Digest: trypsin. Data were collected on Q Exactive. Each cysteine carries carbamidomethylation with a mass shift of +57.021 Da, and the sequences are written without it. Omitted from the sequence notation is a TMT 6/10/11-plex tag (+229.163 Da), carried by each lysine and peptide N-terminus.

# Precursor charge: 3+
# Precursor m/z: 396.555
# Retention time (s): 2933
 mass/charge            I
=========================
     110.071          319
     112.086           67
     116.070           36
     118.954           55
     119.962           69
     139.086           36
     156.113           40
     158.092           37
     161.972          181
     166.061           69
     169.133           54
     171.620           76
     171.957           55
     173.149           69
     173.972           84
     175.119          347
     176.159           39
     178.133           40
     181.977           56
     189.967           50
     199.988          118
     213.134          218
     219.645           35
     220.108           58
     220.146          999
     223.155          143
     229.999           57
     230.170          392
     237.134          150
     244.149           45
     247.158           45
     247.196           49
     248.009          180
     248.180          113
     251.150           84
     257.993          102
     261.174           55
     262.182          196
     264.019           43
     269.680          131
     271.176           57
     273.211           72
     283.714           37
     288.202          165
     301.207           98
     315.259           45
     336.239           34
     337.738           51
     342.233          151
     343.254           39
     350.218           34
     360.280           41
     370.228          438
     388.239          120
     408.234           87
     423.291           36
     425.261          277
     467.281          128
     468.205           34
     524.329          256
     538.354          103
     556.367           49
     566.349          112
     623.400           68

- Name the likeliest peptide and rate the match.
  AS(ph)PVVHIR - near certain, 99%

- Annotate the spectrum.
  [(110.071, "immonium H"), (112.086, "immonium R-NH3"), (158.092, "y1-NH3"), (175.119, "y1"), (213.134, "y3++"), (230.170, "cleaved tag"), (271.176, "y2-NH3"), (273.211, "a1"), (288.202, "y2"), (301.207, "b1"), (350.218, "int. VHI"), (370.228, "b2-H3PO4"), (408.234, "y3-NH3"), (425.261, "y3"), (467.281, "b3-H3PO4"), (468.205, "b2"), (524.329, "y4"), (566.349, "b4-H3PO4"), (623.400, "y5")]

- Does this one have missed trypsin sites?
  None.

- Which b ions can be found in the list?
  b1 and b2.

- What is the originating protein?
  Heterogeneous nuclear ribonucleoprotein L (HNRNPL, P14866), residues 100 to 107.

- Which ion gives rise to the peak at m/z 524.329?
  m/z: 524.329 | Ion: y4 | Description: the last 4 residues (VHIR), charge 1+